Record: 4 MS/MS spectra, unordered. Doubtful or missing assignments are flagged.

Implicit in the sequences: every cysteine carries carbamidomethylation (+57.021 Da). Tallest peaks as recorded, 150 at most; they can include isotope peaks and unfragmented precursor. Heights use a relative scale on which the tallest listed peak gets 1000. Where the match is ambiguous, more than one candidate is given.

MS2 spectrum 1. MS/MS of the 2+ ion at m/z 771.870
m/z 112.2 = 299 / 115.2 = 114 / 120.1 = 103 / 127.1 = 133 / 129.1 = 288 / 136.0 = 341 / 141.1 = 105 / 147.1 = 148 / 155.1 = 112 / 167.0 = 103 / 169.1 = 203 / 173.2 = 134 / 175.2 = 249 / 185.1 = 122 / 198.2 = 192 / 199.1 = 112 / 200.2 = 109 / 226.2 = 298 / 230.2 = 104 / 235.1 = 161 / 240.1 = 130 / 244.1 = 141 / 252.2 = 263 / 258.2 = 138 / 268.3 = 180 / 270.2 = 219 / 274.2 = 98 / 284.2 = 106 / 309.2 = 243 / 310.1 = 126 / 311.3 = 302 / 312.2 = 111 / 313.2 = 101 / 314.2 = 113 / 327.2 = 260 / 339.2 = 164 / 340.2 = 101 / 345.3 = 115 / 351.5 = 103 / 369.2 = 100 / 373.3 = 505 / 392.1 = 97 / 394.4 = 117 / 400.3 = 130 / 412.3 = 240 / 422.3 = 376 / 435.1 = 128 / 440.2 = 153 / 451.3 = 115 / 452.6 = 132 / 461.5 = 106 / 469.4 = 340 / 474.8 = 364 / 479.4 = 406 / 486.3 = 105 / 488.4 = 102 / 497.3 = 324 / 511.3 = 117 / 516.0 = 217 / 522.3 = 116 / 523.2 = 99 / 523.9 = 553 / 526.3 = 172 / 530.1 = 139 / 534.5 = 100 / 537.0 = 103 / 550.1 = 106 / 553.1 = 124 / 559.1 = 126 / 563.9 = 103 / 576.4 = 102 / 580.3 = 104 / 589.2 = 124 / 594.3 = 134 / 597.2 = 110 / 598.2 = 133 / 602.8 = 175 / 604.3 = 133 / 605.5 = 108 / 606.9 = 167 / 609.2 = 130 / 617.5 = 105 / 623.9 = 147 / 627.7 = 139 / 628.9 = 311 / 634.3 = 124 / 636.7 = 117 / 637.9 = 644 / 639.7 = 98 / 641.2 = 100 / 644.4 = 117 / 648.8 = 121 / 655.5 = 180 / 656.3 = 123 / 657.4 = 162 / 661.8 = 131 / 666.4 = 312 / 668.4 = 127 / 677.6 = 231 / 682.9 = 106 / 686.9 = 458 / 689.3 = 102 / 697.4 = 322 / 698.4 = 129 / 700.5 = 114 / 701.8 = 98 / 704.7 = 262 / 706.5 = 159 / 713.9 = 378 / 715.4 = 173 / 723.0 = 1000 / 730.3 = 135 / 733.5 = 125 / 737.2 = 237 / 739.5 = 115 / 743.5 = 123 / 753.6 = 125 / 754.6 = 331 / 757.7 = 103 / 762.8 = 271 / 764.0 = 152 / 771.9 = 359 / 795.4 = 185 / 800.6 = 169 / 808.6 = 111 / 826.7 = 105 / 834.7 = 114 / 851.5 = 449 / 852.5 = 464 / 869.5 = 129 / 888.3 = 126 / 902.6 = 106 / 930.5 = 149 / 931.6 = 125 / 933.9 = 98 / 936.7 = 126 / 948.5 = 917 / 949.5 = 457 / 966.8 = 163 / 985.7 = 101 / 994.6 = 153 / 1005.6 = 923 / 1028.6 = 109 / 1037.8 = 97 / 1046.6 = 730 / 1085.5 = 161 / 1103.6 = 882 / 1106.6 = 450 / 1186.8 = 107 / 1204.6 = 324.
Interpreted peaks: [(175.2, "y1"), (258.2, "y2-H2O"), (268.3, "b3"), (311.3, "a4"), (339.2, "b4"), (373.3, "y3"), (412.3, "a5"), (422.3, "b5-H2O"), (469.4, "a6"), (474.8, "y10-H3PO4²⁺"), (479.4, "b6-H2O"), (497.3, "b6"), (523.9, "y10²⁺"), (576.4, "b7-H2O"), (594.3, "b7 or y5-NH3"), (637.9, "y14-H3PO4²⁺"), (666.4, "y15-H3PO4²⁺"), (686.9, "y14²⁺"), (697.4, "y7-H3PO4"), (723.0, "p-H3PO4²⁺"), (795.4, "y7"), (851.5, "y9-H3PO4"), (852.5, "y8"), (948.5, "y10-H3PO4"), (949.5, "y9"), (1005.6, "y11-H3PO4"), (1046.6, "y10"), (1085.5, "y11-H2O"), (1103.6, "y11"), (1106.6, "y12-H3PO4"), (1204.6, "y12")]
Top hit: LGPATGPPGPSAS[Phospho]PTR
Confidence: 0.95
Molecular formula: C63H104N19O24P
Bond coverage: 10 of 15
Organism: Homo sapiens

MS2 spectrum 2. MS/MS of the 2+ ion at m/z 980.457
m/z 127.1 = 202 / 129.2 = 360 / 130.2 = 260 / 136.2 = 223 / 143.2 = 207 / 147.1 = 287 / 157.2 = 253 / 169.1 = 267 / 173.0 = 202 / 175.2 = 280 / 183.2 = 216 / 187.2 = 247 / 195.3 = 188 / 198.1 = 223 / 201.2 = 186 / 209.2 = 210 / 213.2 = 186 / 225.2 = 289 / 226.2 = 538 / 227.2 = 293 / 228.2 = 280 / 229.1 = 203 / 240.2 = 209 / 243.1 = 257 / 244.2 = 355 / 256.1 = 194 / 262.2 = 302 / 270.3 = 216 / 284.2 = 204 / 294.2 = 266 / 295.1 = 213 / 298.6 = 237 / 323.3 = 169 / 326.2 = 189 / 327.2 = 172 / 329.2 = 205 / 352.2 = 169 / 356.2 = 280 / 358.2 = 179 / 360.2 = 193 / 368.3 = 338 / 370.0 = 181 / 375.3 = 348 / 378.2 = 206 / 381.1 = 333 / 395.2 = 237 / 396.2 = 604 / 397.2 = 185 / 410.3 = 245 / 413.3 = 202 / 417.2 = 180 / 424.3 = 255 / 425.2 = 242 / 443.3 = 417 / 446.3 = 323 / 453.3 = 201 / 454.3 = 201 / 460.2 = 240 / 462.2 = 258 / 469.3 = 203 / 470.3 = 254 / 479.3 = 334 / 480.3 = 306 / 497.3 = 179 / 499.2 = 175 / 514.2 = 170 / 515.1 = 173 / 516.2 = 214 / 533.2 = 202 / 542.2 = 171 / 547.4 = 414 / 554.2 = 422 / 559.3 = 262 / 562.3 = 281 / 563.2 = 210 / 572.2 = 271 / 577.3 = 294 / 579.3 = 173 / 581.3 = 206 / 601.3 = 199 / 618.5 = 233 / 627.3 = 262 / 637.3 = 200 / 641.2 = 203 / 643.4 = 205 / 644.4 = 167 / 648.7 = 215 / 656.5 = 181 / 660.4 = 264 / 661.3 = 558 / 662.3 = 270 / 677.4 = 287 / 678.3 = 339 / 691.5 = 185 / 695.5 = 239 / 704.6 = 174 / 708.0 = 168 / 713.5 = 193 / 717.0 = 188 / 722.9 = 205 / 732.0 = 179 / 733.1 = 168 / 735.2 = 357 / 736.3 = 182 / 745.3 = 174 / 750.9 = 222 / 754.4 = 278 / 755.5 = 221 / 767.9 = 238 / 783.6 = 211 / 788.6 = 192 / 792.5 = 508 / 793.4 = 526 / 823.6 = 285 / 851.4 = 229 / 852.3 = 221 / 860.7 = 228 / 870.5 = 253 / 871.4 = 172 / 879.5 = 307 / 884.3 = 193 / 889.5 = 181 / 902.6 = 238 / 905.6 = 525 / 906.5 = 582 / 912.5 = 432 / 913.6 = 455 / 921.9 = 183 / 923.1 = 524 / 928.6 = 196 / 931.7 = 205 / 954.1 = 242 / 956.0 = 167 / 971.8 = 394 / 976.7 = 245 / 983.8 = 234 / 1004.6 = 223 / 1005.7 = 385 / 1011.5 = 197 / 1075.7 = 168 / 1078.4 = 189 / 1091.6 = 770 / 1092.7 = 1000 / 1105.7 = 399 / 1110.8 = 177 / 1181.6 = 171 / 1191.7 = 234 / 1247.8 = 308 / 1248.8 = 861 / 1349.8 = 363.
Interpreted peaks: [(129.2, "y1-H2O"), (147.1, "y1"), (225.2, "b2-H2O"), (226.2, "b2-NH3"), (243.1, "b2"), (262.2, "y2"), (358.2, "y3-NH3"), (375.3, "y3"), (410.3, "b3"), (413.3, "b4-H3PO4"), (446.3, "y4"), (547.4, "y5"), (643.4, "y6-H2O"), (661.3, "y6"), (662.3, "y6 isotope"), (792.5, "y7"), (851.4, "b8-H2O"), (905.6, "y8"), (931.7, "p-H3PO4²⁺"), (971.8, "p-H2O²⁺"), (1004.6, "y9"), (1091.6, "y10"), (1247.8, "y12")]
Top hit: QNS[Phospho]TTTGVSVIMNTALDK
Confidence: 0.65
Other candidates: QNST[Phospho]TTGVSVIMNTALDK (prob. 0.15); QNSTT[Phospho]TGVSVIMNTALDK (prob. 0.10)
Localization is not certain.
Organism: Homo sapiens

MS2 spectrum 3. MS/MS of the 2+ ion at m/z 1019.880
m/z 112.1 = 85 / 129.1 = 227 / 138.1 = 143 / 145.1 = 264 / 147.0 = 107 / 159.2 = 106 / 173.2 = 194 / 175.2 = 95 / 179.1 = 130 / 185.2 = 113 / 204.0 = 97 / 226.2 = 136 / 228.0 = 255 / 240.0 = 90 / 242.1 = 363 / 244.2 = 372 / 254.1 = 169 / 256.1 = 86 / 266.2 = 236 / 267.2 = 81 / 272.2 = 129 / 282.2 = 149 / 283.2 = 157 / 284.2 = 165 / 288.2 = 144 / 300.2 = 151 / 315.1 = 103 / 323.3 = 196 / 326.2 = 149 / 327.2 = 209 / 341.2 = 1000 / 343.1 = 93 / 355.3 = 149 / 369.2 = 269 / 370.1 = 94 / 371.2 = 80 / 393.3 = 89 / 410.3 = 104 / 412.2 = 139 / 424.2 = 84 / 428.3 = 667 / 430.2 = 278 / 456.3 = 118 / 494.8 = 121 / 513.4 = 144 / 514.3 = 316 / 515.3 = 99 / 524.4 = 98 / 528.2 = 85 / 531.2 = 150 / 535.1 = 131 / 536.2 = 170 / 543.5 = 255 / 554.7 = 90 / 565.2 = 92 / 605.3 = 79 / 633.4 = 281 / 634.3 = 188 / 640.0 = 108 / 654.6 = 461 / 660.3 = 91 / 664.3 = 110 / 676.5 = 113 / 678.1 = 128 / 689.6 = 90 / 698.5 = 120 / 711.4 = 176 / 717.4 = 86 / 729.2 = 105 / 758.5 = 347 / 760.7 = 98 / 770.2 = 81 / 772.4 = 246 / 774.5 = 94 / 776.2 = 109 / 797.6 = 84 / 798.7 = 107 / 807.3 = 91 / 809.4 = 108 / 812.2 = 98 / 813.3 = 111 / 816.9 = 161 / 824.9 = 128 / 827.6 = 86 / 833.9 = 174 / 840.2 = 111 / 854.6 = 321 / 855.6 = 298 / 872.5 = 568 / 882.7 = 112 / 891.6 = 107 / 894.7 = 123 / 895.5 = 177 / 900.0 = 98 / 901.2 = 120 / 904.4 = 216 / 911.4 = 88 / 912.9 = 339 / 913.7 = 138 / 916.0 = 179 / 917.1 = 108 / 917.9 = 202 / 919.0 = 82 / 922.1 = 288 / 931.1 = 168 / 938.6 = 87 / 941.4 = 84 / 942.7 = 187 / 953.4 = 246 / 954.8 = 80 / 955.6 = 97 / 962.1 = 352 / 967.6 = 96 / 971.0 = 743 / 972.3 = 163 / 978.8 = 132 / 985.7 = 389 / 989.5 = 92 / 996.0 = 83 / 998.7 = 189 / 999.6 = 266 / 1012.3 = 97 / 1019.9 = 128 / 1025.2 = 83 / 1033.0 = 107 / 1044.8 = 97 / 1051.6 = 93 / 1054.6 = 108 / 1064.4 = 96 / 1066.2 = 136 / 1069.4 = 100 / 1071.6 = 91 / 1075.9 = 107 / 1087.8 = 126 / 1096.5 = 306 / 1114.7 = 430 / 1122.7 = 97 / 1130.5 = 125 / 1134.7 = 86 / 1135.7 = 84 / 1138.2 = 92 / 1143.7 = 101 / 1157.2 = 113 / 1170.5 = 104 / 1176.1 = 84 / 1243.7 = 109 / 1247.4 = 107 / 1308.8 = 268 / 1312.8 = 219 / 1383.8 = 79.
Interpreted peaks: [(147.0, "y1"), (159.2, "b2"), (226.2, "y2-H2O"), (244.2, "y2"), (323.3, "y3-H2O"), (326.2, "b3"), (341.2, "y3"), (428.3, "y4"), (430.2, "b5-H3PO4"), (528.2, "b5"), (531.2, "b6-H3PO4"), (543.5, "y5"), (758.5, "y7"), (872.5, "y8"), (971.0, "p-H3PO4²⁺"), (985.7, "y9"), (1069.4, "b10-H3PO4"), (1114.7, "y10"), (1243.7, "y11"), (1312.8, "y12-H3PO4")]
Top hit: SAS[Phospho]SDTS[Phospho]EELNSQDSPPK
Confidence: 0.45
Other candidates: SAS[Phospho]SDT[Phospho]SEELNSQDSPPK (prob. 0.15); SASS[Phospho]DTS[Phospho]EELNSQDSPPK (prob. 0.15); S[Phospho]ASSDTS[Phospho]EELNSQDSPPK (prob. 0.10)
Localization is not certain.
Organism: Homo sapiens

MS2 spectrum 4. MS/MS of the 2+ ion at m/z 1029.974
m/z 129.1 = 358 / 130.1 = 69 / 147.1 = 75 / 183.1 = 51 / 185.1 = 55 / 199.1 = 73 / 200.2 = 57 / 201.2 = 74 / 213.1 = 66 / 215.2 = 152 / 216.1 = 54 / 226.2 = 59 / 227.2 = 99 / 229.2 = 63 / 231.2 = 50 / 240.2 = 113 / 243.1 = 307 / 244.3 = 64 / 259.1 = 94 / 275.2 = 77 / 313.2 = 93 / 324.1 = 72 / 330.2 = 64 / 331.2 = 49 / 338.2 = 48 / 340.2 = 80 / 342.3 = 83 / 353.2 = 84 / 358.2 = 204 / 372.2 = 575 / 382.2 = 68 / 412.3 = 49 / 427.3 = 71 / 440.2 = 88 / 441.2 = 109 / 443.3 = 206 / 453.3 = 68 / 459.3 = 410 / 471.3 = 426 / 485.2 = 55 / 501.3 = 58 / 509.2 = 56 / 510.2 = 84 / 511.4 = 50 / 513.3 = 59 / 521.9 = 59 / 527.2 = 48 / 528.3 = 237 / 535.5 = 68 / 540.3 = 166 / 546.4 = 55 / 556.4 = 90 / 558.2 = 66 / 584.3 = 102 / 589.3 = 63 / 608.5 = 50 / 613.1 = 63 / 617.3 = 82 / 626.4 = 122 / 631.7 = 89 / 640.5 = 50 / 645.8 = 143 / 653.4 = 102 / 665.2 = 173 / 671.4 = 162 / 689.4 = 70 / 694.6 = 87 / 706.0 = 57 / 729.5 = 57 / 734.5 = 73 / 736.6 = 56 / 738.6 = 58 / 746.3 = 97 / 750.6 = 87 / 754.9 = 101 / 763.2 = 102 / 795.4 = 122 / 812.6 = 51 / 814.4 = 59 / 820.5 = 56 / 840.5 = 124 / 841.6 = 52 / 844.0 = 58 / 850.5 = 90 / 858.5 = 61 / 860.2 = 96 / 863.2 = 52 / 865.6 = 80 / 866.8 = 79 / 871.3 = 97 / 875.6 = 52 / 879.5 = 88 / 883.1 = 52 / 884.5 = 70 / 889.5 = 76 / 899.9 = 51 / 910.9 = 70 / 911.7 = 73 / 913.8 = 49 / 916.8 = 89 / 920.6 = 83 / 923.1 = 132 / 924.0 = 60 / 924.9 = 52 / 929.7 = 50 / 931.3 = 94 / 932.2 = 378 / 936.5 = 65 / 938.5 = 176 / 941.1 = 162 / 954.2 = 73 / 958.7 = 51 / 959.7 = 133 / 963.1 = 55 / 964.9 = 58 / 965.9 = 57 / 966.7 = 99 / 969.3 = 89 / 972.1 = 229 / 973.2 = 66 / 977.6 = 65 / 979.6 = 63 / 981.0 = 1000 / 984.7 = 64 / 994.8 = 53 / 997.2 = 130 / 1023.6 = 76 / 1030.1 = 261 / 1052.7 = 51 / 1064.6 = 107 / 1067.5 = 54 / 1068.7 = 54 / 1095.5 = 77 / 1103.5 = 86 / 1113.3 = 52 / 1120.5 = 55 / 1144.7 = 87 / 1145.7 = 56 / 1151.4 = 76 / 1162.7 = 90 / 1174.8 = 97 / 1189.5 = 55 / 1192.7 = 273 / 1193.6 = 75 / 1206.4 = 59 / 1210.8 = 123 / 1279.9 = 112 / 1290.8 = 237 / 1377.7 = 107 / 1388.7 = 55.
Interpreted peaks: [(129.1, "y1-H2O"), (147.1, "y1"), (215.2, "a2"), (243.1, "b2"), (275.2, "y2"), (372.2, "b3"), (443.3, "a4"), (453.3, "b4-H2O"), (459.3, "y4"), (471.3, "b4"), (528.3, "y5-H3PO4"), (556.4, "a5"), (584.3, "b5"), (626.4, "y5"), (653.4, "b6-H2O"), (671.4, "b6"), (840.5, "y8-H3PO4"), (879.5, "b8-H2O"), (936.5, "b9-H2O"), (938.5, "y8"), (981.0, "p-H3PO4²⁺"), (1023.6, "b10-H3PO4"), (1064.6, "y10-H3PO4"), (1103.5, "b10-H2O"), (1377.7, "y13-H3PO4")]
Top hit: IEEVLSPEGS[Phospho]PSKS[Phospho]PSKK
Confidence: 0.95
Molecular formula: C82H141N21O36P2
Bond coverage: 10 of 17
Organism: Homo sapiens

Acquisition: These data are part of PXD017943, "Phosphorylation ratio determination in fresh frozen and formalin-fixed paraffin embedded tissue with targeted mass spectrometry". This one is from Homo sapiens. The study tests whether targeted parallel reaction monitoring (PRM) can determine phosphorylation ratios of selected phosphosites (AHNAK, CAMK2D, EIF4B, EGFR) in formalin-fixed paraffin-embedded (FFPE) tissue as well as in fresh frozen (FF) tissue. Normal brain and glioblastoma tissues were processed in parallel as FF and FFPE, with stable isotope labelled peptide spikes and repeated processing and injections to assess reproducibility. Run on Orbitrap Fusion Lumos. Low-resolution MS/MS; allow 0.5 m/z on fragment masses.